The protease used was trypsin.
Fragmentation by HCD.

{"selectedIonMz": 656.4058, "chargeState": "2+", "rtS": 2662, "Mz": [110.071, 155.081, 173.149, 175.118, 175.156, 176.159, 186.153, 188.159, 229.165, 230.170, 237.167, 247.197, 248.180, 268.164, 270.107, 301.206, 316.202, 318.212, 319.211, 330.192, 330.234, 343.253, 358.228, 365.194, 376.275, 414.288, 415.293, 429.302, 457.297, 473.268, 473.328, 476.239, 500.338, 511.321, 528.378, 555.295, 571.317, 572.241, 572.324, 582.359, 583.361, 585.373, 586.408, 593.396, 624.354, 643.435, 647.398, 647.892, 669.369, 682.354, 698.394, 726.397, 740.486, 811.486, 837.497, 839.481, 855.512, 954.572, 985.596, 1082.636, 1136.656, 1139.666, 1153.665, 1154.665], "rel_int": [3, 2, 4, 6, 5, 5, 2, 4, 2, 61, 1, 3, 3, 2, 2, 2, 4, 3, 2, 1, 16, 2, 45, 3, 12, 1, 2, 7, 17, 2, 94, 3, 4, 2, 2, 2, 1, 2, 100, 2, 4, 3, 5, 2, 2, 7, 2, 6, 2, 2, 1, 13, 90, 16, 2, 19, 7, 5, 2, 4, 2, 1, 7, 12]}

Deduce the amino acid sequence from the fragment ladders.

The uncharged mass of the precursor at m/z 656.4058 (2+) is 1310.797 Da.

From a start of water plus a proton (19.018), the y ions read from the C-terminal end:
y1 376.275: +357.257 = K(+229.16)
y2 473.328: +97.053 = P
y3 586.408: +113.080 = L/I
y4 643.435: +57.027 = G
y5 740.486: +97.051 = P
y6 855.512: +115.026 = D
y7 954.572: +99.060 = V
MH+ exceeds the last y ion by 357.23, corresponding to Q with the terminal +229.16

Start at 1.007 (a proton) and follow the b series from the N-terminus:
b1 358.228: +357.221 = Q with the terminal +229.16
b2 457.297: +99.069 = V
b3 572.324: +115.027 = D
b4 669.369: +97.045 = P
b5 726.397: +57.028 = G
b6 839.481: +113.084 = L/I
(MH+ - H2O) less the final b ion: 454.31 = a gap that may be K(+229.16) + P (this step gives no order)

(tmt)-QVDPGLPK(tmt) matches; calculated mass 1310.796 Da. The ladders do not distinguish L from I.

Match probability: 0.99
Interpreted peaks: 155.081 int PG, 230.170 tag ion, 268.164 int PGL, 270.107 int DPG, 330.234 a1, 358.228 b1, 376.275 y1, 429.302 a2, 457.297 b2, 473.328 y2, 555.295 b3-17, 572.324 b3, 586.408 y3, 643.435 y4, 647.398 precursor-18^2, 647.892 precursor-17^2, 669.369 b4, 726.397 b5, 740.486 y5, 811.486 a6, 837.497 y6-18, 839.481 b6, 855.512 y6, 954.572 y7